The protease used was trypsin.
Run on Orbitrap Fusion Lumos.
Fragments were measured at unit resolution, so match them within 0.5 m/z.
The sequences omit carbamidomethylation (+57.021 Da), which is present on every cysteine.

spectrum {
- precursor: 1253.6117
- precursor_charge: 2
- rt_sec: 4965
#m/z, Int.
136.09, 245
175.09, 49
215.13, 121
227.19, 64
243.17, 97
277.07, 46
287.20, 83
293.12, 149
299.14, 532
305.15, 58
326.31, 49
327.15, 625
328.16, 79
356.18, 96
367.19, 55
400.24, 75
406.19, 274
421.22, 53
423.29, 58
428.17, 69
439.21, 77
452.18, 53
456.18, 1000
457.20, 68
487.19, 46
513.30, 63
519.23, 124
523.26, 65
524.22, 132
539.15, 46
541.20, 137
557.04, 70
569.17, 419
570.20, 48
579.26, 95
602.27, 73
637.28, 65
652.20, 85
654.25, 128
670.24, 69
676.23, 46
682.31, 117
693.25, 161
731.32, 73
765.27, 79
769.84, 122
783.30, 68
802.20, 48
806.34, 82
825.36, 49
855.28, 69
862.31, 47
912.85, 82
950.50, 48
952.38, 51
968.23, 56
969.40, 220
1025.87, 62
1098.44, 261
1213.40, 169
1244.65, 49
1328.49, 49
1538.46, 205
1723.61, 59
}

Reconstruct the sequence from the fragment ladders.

Precursor at m/z 1253.6117 and 2+, hence neutral mass 2505.209 Da.

Start at 19.018 (water plus a proton) and follow the y series from the C-terminus:
y 423.29: +404.27 = a gap (residues unknown)
y 579.26: +155.97 = R
y 693.25: +113.99 = N
y 806.34: +113.09 = L/I
y 969.40: +163.06 = Y
y 1098.44: +129.04 = E
y 1213.40: +114.96 = D
y 1328.49: +115.09 = D
y 1538.46: +209.97 = perhaps L/I + P (order unknown)
y 1723.61: +185.15 = perhaps A + N, or G + K/Q (order unknown)
End of the y ladder to MH+: 782.61 = a gap (residues unknown)

b ladder from the N-terminus, baseline proton = 1.007:
b2 327.15: +326.14 = tentatively Y + Y
b3 456.18: +129.03 = E
b4 569.17: +112.99 = L/I
b5 682.31: +113.14 = L/I
b6 783.30: +100.99 = T
b8 968.23: +184.93 = perhaps A + N, or G + K/Q (order unknown)

So far the sequence reads [326.14]ELLT[184.93][209.97]DDEYLNR[404.27], with masses in place of the unread parts. L stands for leucine or isoleucine, which have the same mass.

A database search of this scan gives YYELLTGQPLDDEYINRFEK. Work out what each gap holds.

- YY: calculated 326.127, observed 326.14
- GQ: calculated 185.080, observed 184.93
- PL: calculated 210.137, observed 209.97
- FEK: calculated 404.206, observed 404.27
Whole peptide: calculated 2505.206 Da, measured 2505.209.

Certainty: 0.99
Ion assignments:
456.18: b3
327.15: b2
299.14: a2
569.17: b4
406.19: y3-17
1098.44: y8
969.40: y7
1538.46: y12
1213.40: y9
693.25: y5
541.20: a4
654.25: a5
769.84: y12(2+)
682.31: b5
579.26: y4
806.34: y6
912.85: y15(2+)
765.27: b6-18
428.17: a3
783.30: b6
457.20: b3+i
1025.87: y17(2+)
1723.61: y14
423.29: y3
968.23: b8
952.38: y7-17
1244.65: precursor-18(2+)
1328.49: y10
570.20: b4+i
950.50: b8-18
862.31: y14(2+)
676.23: y5-17